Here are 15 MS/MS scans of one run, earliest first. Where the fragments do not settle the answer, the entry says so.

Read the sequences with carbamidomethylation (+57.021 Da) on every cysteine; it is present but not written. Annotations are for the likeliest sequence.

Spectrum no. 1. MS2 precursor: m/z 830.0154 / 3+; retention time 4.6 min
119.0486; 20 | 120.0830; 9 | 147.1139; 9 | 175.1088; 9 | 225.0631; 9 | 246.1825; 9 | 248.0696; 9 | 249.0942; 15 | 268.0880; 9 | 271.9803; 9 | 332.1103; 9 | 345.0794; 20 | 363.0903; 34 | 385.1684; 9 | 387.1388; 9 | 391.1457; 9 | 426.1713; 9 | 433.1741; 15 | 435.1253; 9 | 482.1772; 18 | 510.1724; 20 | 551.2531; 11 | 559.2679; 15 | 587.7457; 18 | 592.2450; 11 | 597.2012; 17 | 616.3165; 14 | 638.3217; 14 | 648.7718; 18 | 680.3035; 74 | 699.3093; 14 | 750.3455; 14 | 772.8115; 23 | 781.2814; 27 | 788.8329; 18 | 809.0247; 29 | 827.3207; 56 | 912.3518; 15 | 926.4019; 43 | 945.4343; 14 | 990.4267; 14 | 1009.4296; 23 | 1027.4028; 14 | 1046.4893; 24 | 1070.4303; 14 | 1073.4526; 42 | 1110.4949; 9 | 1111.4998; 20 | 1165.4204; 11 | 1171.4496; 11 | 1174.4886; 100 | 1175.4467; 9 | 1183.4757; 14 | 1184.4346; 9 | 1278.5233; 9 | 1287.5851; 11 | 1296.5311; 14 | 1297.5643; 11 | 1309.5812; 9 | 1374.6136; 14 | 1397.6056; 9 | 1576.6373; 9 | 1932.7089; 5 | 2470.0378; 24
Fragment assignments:
* 147.1139 = y1
* 246.1825 = y2
* 827.3207 = y7
* 926.4019 = y8
* 1073.4526 = y9
* 1174.4886 = y10
* 587.7457 = y10++
* 1287.5851 = y11
* 1374.6136 = y12
* 1576.6373 = y14
* 788.8329 = y14++
* 248.0696 = b2
* 363.0903 = b3
* 510.1724 = b4
* 597.2012 = b5
* 1027.4028 = b9
* 781.2814 = b7-H2O
* 1183.4757 = b11-H2O
* 1296.5311 = b12-H2O
* 1397.6056 = b13-H2O
* 249.0942 = internal TM(ox)
* 120.0830 = imm(F)
Match: CSDFSTTIDSSLTM(ox)VMGDDM(diox)VK
Posterior probability: 0.60
Lower-ranked matches: CSDFSTTIDSSLTM(ox)VM(diox)GDDMVK 0.30
Too few site-determining ions to place the modification firmly.

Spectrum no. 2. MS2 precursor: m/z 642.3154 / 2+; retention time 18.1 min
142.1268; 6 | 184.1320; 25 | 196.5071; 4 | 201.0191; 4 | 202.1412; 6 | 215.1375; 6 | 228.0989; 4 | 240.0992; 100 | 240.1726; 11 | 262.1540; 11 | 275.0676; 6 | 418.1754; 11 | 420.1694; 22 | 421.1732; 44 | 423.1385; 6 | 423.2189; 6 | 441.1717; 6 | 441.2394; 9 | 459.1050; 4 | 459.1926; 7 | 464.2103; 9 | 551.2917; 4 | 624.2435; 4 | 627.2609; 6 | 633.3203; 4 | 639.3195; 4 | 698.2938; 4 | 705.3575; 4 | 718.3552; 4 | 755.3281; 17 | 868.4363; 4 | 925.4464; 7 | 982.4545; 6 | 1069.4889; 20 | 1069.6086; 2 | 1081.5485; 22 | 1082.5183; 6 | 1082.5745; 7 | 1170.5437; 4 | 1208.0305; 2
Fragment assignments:
* 262.1540 = y2
* 464.2103 = y4
* 627.2609 = y5
* 755.3281 = y7
* 925.4464 = y9
* 982.4545 = y10
* 1069.4889 = y11
* 1170.5437 = y12
* 215.1375 = b2
* 633.3203 = precursor-H2O++
Match: LTSGGLGAYSDSR
Posterior probability: 0.99
Modified residues: none; Molecular formula: C53H86N16O21; Monoisotopic mass: 1282.6153 Da; Mass error: +0.7 ppm; Termini: one end was not made by the enzyme; Order not fixed by the main ion series: G5-L6, G7-A8, S10-D11, S12-R13

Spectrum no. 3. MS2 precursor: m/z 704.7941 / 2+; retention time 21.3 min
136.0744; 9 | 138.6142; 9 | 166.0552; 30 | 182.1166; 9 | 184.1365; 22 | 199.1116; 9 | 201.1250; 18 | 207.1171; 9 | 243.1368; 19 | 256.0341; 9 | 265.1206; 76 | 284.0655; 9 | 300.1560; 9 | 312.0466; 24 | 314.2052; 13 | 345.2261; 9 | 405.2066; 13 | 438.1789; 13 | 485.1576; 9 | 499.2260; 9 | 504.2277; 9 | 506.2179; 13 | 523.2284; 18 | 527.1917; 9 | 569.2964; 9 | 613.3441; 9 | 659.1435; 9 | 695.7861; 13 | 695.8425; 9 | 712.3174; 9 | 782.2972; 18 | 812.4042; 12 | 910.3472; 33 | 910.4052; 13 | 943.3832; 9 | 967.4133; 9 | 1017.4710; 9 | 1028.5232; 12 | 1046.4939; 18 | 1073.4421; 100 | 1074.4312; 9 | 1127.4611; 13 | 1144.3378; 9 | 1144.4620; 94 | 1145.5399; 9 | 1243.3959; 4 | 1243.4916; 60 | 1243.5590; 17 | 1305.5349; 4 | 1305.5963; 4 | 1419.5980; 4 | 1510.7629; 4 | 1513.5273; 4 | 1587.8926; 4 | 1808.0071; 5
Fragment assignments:
* 166.0552 = y1
* 265.1206 = y2
* 499.2260 = y4
* 523.2284 = b5
* 782.2972 = b8
* 1073.4421 = b10
* 1144.4620 = b11
* 1243.5590 = b12
* 201.1250 = y2-CH4SO
* 569.2964 = b7-H3PO4
* 812.4042 = b9-H3PO4
* 1046.4939 = b11-H3PO4
* 1127.4611 = b11-NH3
* 1145.5399 = b12-H3PO4
* 695.7861 = precursor-H2O++
* 136.0744 = imm(Y)
Match: KGS(ph)GLSGDQYAVM(ox)
Posterior probability: 0.85
Lower-ranked matches: KGSGLS(ph)GDQYAVM(ox) 0.10
Too few site-determining ions to place the modification firmly.
Modified residues: phosphorylation on S3 and oxidation on M13; Molecular formula: C55H90N15O24PS; Monoisotopic mass: 1407.5741 Da; Mass error: -0.4 ppm; Termini: one end was not made by the enzyme; Order not fixed by the main ion series: K1-L5, S6-D8

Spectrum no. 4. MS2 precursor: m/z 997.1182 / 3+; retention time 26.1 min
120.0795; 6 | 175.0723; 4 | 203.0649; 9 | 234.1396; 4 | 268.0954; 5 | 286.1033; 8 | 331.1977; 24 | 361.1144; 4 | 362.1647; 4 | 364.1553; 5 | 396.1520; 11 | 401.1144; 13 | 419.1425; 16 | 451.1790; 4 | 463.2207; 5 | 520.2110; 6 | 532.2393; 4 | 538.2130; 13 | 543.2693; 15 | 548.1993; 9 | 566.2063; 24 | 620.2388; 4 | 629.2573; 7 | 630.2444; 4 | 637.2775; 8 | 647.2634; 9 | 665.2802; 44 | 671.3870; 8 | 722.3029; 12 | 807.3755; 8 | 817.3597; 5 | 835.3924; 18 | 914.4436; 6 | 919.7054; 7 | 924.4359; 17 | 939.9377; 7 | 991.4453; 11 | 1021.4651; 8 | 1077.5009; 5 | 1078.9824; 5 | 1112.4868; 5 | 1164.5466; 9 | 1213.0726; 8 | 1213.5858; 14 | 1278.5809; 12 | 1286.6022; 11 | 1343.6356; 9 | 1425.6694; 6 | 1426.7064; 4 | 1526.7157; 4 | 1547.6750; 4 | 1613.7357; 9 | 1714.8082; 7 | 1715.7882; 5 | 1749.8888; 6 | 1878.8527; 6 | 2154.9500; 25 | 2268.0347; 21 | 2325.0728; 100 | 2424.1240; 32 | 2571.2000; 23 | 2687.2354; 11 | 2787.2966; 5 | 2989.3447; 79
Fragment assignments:
* 331.1977 = y3
* 543.2693 = y5
* 914.4436 = y8
* 1077.5009 = y9
* 1278.5809 = y11
* 1425.6694 = y12
* 1526.7157 = y13
* 1613.7357 = y14
* 807.3755 = y14++
* 1714.8082 = y15
* 2154.9500 = y18
* 2268.0347 = y19
* 2325.0728 = y20
* 2424.1240 = y21
* 2571.2000 = y22
* 1343.6356 = y23++
* 2787.2966 = y24
* 203.0649 = b2
* 419.1425 = b4
* 566.2063 = b5
* 665.2802 = b6
* 722.3029 = b7
* 835.3924 = b8
* 1112.4868 = b10
* 286.1033 = b3-H2O
* 548.1993 = b5-H2O
* 647.2634 = b6-H2O
* 817.3597 = b8-H2O
* 1547.6750 = b14-NH3
* 175.0723 = a2
* 538.2130 = a5
* 637.2775 = a6
* 991.4453 = precursor-NH3+++
* 2989.3447 = precursor
* 451.1790 = internal STDF
* 463.2207 = internal TDFV
* 120.0795 = imm(F)
Match: DSTDFVGLNYYTSTFSNYNEKPDPSK
Posterior probability: 0.98
Modified residues: none; Molecular formula: C133H189N31O48; Monoisotopic mass: 2988.3301 Da; Mass error: +0.9 ppm; Order not fixed by the main ion series: D1-S2, N9-Y10, S16-N17, N19-K21, P22-D23, P24-K26

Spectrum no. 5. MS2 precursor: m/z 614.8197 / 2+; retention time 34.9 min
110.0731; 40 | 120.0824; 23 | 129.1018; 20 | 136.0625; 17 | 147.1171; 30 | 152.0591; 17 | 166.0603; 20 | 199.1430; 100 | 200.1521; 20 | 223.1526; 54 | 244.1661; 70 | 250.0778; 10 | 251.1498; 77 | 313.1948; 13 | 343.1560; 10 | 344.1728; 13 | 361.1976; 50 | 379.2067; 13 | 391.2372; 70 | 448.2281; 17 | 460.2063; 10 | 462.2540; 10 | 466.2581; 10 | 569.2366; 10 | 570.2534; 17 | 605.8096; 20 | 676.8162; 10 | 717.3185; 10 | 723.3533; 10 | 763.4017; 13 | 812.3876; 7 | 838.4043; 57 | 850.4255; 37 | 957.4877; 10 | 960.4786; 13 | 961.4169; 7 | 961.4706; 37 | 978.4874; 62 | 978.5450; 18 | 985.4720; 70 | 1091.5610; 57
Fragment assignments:
* 244.1661 = y2
* 391.2372 = y3
* 763.4017 = y7
* 850.4255 = y8
* 978.4874 = y9
* 1091.5610 = y10
* 251.1498 = b2
* 379.2067 = b3
* 838.4043 = b8
* 985.4720 = b9
* 129.1018 = y1-H2O
* 960.4786 = y9-H2O
* 961.4706 = y9-NH3
* 361.1976 = b3-H2O
* 448.2281 = b4-H2O
* 223.1526 = a2
* 605.8096 = precursor-H2O++
* 110.0731 = imm(H)
* 120.0824 = imm(F)
Match: HLQSSGLDFPK
Posterior probability: 0.99
Modified residues: none; Molecular formula: C55H85N15O17; Monoisotopic mass: 1227.6248 Da; Mass error: +0.0 ppm; Protein's organism: Arabidopsis thaliana; Termini: one end was not made by the enzyme; Order not fixed by the main ion series: S5-D8, P10-K11

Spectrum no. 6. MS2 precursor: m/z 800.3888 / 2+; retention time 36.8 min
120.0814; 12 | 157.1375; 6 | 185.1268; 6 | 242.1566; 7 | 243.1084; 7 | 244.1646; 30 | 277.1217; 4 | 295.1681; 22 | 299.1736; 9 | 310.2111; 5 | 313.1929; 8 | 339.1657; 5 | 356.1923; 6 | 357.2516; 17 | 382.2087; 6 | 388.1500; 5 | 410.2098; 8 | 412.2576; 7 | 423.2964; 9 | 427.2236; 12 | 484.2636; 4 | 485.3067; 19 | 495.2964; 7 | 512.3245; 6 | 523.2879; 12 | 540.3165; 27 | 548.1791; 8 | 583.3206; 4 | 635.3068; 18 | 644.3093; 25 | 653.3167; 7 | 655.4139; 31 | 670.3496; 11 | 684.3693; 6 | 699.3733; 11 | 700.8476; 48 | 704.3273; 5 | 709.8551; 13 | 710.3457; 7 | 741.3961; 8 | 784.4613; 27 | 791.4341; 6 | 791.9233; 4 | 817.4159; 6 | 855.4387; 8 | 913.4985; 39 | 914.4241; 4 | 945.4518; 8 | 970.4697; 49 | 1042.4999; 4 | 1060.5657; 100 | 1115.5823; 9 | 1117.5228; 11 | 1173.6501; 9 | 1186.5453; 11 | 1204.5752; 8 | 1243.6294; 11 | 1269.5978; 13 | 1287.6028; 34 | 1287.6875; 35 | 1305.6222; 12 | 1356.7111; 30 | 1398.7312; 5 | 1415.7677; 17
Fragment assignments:
* 295.1681 = y2
* 310.2111 = b3
* 423.2964 = b4
* 583.3206 = b5
* 684.3693 = b6
* 741.3961 = b7
* 855.4387 = b8
* 970.4697 = b9
* 1117.5228 = b10
* 1204.5752 = b11
* 1305.6222 = b12
* 1186.5453 = b11-H2O
* 1287.6028 = b12-H2O
* 120.0814 = imm(F)
Match: VPIICTGNDFSTLY
Posterior probability: 0.98
Modified residues: only the fixed ones; Molecular formula: C72H110N16O23S; Monoisotopic mass: 1598.7650 Da; Mass error: -1.2 ppm; Termini: one end was not made by the enzyme; Order not fixed by the main ion series: V1-I3, L13-Y14

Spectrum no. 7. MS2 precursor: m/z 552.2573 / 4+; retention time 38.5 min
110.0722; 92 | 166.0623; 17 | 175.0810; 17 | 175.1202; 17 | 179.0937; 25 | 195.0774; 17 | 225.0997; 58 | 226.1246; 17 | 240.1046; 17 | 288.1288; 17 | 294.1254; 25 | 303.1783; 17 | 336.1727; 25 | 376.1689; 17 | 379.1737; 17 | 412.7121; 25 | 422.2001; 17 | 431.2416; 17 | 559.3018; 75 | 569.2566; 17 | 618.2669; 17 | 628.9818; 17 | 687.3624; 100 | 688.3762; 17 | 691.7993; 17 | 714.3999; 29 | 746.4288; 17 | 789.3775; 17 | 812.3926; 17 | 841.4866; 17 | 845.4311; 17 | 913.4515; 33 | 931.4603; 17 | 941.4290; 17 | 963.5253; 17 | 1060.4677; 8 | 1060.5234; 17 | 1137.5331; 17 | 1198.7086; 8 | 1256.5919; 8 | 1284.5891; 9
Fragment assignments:
* 175.1202 = y1
* 303.1783 = y2
* 431.2416 = y3
* 559.3018 = y4
* 687.3624 = y5
* 412.7121 = y6++
* 225.0997 = b2
* 618.2669 = b11++
* 691.7993 = b12++
* 294.1254 = b3-H3PO4
* 812.3926 = b8-H3PO4
* 1137.5331 = b11-H3PO4
* 1284.5891 = b12-H3PO4
* 110.0722 = imm(H)
Match: SHS(ph)SAGFRPLDFHQQQQR
Posterior probability: 0.50
Lower-ranked matches: SHSS(ph)AGFRPLDFHQQQQR 0.35
Too few site-determining ions to place the modification firmly.

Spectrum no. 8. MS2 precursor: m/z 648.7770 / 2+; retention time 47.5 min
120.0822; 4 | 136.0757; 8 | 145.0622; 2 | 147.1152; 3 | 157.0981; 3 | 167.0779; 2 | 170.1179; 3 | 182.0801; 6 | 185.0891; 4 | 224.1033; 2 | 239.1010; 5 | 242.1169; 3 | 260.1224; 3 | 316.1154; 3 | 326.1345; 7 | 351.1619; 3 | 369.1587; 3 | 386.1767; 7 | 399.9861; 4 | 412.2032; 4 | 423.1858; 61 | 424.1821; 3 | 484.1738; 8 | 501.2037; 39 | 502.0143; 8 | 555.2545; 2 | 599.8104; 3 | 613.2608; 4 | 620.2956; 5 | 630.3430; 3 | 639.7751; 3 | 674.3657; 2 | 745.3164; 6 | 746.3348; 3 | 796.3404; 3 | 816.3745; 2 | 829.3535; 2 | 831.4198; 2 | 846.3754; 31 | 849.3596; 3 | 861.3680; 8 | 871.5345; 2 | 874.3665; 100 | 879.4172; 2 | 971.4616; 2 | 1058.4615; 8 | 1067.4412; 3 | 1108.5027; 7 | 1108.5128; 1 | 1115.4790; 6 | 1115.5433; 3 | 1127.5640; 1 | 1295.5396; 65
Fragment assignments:
* 182.0801 = y1
* 239.1010 = y2
* 326.1345 = y3
* 423.1858 = y4
* 796.3404 = y7
* 386.1767 = b3
* 501.2037 = b4
* 745.3164 = b6
* 874.3665 = b7
* 1058.4615 = b9
* 1115.4790 = b10
* 484.1738 = b4-NH3
* 846.3754 = a7
* 639.7751 = precursor-H2O++
* 120.0822 = imm(F)
* 136.0757 = imm(Y)
Match: RNDDFPEPSGY
Posterior probability: 0.98
Modified residues: none; Molecular formula: C56H77N15O21; Monoisotopic mass: 1295.5418 Da; Mass error: -1.8 ppm; Termini: one end was not made by the enzyme; Order not fixed by the main ion series: R1-D3, F5-P6

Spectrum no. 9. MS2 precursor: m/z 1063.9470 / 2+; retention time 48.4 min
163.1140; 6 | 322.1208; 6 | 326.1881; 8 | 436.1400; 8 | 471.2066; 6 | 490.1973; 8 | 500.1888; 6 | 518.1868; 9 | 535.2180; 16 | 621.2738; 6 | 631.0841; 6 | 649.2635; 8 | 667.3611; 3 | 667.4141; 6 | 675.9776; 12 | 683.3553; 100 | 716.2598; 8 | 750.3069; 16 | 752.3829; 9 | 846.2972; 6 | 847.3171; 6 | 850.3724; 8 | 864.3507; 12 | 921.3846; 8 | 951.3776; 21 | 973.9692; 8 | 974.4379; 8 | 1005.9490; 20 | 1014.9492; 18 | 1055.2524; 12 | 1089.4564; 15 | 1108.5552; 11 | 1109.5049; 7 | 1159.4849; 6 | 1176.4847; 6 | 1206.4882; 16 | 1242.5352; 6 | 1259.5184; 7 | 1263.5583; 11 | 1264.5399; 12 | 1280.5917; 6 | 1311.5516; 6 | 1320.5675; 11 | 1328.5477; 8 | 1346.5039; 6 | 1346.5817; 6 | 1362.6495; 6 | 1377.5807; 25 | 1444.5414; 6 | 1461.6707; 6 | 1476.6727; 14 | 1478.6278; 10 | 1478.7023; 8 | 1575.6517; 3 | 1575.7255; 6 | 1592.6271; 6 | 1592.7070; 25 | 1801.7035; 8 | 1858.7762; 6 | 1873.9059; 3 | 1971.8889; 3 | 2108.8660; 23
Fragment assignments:
* 326.1881 = y3
* 683.3553 = y6
* 1263.5583 = y12
* 1320.5675 = y13
* 1377.5807 = y14
* 1478.6278 = y15
* 535.2180 = b5
* 649.2635 = b6
* 750.3069 = b7
* 864.3507 = b9
* 921.3846 = b10
* 1089.4564 = b12
* 1176.4847 = b13
* 1444.5414 = b15
* 1801.7035 = b18
* 752.3829 = y7-H3PO4
* 1108.5552 = y11-H3PO4
* 1575.6517 = y16-NH3
* 518.1868 = b5-NH3
* 847.3171 = b9-NH3
* 1159.4849 = b13-NH3
* 1259.5184 = b14-H2O
* 1346.5817 = b15-H3PO4
* 1014.9492 = precursor-H3PO4++
Match: SSM(ox)NVNTGGGPASTS(ph)PPYGIH
Posterior probability: 0.90
Lower-ranked matches: SSM(ox)NVNTGGGPAS(ph)TSPPYGIH 0.05
Too few site-determining ions to place the modification firmly.
Modified residues: oxidation on M3 and phosphorylation on S15; Molecular formula: C85H132N25O35PS; Monoisotopic mass: 2125.8776 Da; Mass error: +0.9 ppm; Termini: one end was not made by the enzyme; Order not fixed by the main ion series: S1-V5, P11-A12, T14-S15, P16-Y18, G19-H21

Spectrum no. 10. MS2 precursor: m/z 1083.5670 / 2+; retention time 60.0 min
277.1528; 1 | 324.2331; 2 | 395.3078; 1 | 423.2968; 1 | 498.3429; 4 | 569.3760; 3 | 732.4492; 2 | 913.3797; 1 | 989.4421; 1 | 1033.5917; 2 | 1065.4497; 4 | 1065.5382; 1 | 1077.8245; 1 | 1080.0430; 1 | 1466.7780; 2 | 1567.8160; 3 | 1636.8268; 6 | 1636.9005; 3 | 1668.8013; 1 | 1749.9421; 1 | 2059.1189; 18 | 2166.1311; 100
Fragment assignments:
* 498.3429 = y4
* 569.3760 = y5
* 732.4492 = y6
* 1033.5917 = y9
* 1466.7780 = y13
* 1567.8160 = y14
* 1668.8013 = b15
* 2166.1311 = precursor
Match: VP(ox)IICTGNDFSTLYAPLIR
Posterior probability: 0.35

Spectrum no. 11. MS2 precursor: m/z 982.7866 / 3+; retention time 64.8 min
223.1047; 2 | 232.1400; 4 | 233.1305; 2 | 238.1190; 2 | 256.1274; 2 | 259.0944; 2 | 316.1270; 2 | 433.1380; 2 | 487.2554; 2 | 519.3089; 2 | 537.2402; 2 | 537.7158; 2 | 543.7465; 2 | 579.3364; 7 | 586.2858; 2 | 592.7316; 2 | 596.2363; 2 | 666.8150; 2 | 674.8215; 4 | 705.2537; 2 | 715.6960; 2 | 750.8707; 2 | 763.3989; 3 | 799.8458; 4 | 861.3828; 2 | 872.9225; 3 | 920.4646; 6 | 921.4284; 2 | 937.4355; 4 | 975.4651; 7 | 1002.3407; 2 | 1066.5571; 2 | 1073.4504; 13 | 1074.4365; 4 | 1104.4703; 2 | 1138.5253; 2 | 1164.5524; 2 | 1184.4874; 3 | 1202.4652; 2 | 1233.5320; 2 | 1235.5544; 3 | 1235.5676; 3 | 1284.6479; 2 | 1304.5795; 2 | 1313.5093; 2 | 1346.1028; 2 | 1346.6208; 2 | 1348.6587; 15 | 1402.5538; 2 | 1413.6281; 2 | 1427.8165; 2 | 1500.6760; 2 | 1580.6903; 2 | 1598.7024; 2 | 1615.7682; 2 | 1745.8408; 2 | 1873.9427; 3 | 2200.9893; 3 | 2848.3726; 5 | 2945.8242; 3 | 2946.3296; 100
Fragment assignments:
* 232.1400 = y2
* 579.3364 = y5
* 1073.4504 = y9
* 1202.4652 = y10
* 1402.5538 = y12
* 1598.7024 = y14
* 799.8458 = y14++
* 1346.1028 = y24++
* 256.1274 = b3
* 920.4646 = b9
* 1235.5676 = b12
* 1348.6587 = b13
* 674.8215 = b13++
* 872.9225 = b17++
* 937.4355 = b18++
* 2200.9893 = b21
* 1184.4874 = b22++
* 233.1305 = y4-NH3++
* 763.3989 = y7-H3PO4
* 975.4651 = y9-H3PO4
* 592.7316 = y10-H2O++
* 1233.5320 = y11-H3PO4
* 1313.5093 = y11-H2O
* 1304.5795 = y12-H3PO4
* 1500.6760 = y14-H3PO4
* 1580.6903 = y14-H2O
* 750.8707 = y14-H3PO4++
* 238.1190 = b3-H2O
* 1284.6479 = b13-CH4SO
* 2946.3296 = precursor
Match: PSAPLTSHEPAM(ox)IPVAEEPDDS(ph)PIHGR
Posterior probability: 0.60
Lower-ranked matches: PSAPLTSH(ox)EPAMIPVAEEPDDS(ph)PIHGR 0.15; PSAP(ox)LTSHEPAMIPVAEEPDDS(ph)PIHGR 0.05; PSAPLTSHEP(ox)AMIPVAEEPDDS(ph)PIHGR 0.05
Too few site-determining ions to place the modification firmly.

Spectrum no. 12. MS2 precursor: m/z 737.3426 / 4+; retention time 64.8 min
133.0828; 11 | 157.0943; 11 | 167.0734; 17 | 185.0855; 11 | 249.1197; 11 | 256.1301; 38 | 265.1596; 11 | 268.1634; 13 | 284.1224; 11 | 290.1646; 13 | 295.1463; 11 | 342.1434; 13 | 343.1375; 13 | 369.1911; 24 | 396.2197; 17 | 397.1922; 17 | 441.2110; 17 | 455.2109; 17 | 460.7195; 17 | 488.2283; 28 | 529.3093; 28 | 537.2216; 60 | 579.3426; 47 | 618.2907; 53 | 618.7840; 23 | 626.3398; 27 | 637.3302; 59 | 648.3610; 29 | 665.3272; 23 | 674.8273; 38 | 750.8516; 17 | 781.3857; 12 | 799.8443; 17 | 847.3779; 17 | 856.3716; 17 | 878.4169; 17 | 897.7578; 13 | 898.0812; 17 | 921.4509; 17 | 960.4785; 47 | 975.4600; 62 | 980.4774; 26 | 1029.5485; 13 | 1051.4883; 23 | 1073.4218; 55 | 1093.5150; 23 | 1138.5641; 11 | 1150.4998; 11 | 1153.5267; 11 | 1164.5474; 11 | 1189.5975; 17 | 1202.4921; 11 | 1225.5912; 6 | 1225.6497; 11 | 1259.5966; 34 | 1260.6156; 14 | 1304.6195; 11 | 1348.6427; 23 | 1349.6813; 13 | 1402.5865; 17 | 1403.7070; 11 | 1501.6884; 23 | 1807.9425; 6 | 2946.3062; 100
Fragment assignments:
* 579.3426 = y5
* 1073.4218 = y9
* 537.2216 = y9++
* 1202.4921 = y10
* 1402.5865 = y12
* 799.8443 = y14++
* 856.3716 = y15++
* 897.7578 = y24+++
* 256.1301 = b3
* 460.7195 = b9++
* 618.2907 = b12++
* 1348.6427 = b13
* 674.8273 = b13++
* 648.3610 = y6-H3PO4
* 878.4169 = y8-H3PO4
* 975.4600 = y9-H3PO4
* 488.2283 = y9-H3PO4++
* 750.8516 = y14-H3PO4++
* 847.3779 = y15-H2O++
* 157.0943 = a2
* 268.1634 = internal PVA
* 665.3272 = internal PLTSHE
Match: PSAPLTSHEPAM(ox)IPVAEEPDDS(ph)PIHGR
Posterior probability: 0.85
Modified residues: oxidation on M12 and phosphorylation on S22; Molecular formula: C123H193N34O46PS; Monoisotopic mass: 2945.3267 Da; Mass error: +5.0 ppm; Order not fixed by the main ion series: P1-A3, P4-E9, P10-M12, P14-V15, A16-E17, P19-S22, P23-R27

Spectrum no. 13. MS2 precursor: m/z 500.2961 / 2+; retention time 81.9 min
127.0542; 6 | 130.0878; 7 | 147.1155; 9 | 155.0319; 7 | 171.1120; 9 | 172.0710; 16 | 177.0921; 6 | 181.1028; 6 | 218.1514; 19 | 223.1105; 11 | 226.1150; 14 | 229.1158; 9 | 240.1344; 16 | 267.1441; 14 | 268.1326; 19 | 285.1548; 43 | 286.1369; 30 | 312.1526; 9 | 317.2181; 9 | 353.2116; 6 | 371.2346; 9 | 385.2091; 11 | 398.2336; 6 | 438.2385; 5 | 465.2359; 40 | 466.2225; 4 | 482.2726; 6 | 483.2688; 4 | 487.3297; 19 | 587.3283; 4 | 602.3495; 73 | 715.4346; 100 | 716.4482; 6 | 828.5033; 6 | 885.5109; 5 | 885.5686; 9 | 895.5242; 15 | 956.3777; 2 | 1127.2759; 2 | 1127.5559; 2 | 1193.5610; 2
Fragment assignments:
* 147.1155 = y1
* 218.1514 = y2
* 317.2181 = y3
* 487.3297 = y5
* 602.3495 = y6
* 715.4346 = y7
* 828.5033 = y8
* 172.0710 = b2
* 285.1548 = b3
* 398.2336 = b4
* 130.0878 = y1-NH3
* 267.1441 = b3-H2O
* 268.1326 = b3-NH3
* 171.1120 = internal GL
* 229.1158 = internal ID
* 286.1369 = internal IDG
* 385.2091 = internal DGLV
Match: NGLIDGLVAK
Posterior probability: 0.99
Modified residues: none; Molecular formula: C44H78N12O14; Monoisotopic mass: 998.5760 Da; Mass error: +1.6 ppm; Termini: one end was not made by the enzyme; Order not fixed by the main ion series: N1-G2, G6-L7

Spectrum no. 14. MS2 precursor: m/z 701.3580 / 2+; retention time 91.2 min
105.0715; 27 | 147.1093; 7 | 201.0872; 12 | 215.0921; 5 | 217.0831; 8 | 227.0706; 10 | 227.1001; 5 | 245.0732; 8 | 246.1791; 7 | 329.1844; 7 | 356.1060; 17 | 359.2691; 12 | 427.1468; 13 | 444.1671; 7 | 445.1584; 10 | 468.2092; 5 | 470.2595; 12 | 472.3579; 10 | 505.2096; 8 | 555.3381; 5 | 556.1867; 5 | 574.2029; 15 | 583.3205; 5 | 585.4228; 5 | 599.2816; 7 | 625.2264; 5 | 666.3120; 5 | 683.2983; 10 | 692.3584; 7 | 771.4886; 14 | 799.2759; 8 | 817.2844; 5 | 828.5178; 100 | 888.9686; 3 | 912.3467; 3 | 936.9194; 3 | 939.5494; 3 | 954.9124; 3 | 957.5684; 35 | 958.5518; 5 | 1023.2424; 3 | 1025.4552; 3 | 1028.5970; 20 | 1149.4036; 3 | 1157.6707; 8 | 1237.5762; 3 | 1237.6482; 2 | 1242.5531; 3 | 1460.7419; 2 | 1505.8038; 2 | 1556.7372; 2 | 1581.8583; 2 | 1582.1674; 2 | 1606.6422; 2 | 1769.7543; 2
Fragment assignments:
* 246.1791 = y2
* 359.2691 = y3
* 472.3579 = y4
* 585.4228 = y5
* 771.4886 = y7
* 828.5178 = y8
* 957.5684 = y9
* 1028.5970 = y10
* 245.0732 = b2
* 445.1584 = b4
* 574.2029 = b5
* 817.2844 = b8
* 939.5494 = y9-H2O
* 227.0706 = b2-H2O
* 356.1060 = b3-H2O
* 427.1468 = b4-H2O
* 556.1867 = b5-H2O
* 799.2759 = b8-H2O
* 912.3467 = b9-H2O
* 1025.4552 = b10-H2O
* 1237.5762 = b12-H2O
* 217.0831 = a2
* 692.3584 = precursor-H2O++
* 201.0872 = internal EA
Match: EDEAEGADILLVK
Posterior probability: 0.99
Modified residues: none; Molecular formula: C60H100N14O24; Monoisotopic mass: 1400.7035 Da; Mass error: -1.5 ppm; Order not fixed by the main ion series: E1-D2, A7-D8, V12-K13

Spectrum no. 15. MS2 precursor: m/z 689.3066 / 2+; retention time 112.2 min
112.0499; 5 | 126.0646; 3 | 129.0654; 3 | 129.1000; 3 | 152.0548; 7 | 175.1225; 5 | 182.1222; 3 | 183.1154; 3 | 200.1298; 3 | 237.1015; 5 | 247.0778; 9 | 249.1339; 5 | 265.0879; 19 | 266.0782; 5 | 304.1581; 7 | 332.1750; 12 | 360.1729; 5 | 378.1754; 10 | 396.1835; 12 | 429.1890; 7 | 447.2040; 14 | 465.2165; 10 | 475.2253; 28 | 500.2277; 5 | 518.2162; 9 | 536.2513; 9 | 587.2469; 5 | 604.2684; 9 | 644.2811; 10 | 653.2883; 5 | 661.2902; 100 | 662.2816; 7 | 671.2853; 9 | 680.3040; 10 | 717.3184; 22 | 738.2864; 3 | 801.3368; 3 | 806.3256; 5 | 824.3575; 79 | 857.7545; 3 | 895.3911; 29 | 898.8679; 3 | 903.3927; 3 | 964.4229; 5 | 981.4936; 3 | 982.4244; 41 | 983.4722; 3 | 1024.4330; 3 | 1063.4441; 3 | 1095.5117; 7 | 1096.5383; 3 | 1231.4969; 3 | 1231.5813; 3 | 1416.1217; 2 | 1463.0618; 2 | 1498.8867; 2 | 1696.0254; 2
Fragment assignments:
* 304.1581 = y2
* 475.2253 = y4
* 604.2684 = y5
* 661.2902 = y6
* 824.3575 = y7
* 895.3911 = y8
* 982.4244 = y9
* 1095.5117 = y10
* 396.1835 = b3
* 717.3184 = b6
* 903.3927 = b8
* 587.2469 = y5-NH3
* 964.4229 = y9-H2O
* 265.0879 = b2-H2O
* 378.1754 = b3-H2O
* 465.2165 = b4-H2O
* 536.2513 = b5-H2O
* 680.3040 = precursor-H2O++
Match: EH(ox)ISAYGEGNER
Posterior probability: 0.75

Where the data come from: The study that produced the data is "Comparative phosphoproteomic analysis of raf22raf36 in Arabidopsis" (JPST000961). Species of origin: Arabidopsis thaliana. The study examines how the Raf-like kinases Raf36 and Raf22, which act downstream of SnRK2 kinases, shape abscisic acid (ABA) signalling in Arabidopsis. Phosphoproteomes of wild-type and raf22raf36-1 double mutant plants were compared to find proteins phosphorylated downstream of these kinases. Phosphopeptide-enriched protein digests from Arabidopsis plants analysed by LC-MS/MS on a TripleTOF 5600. Protease used: trypsin. Run on TripleTOF 5600.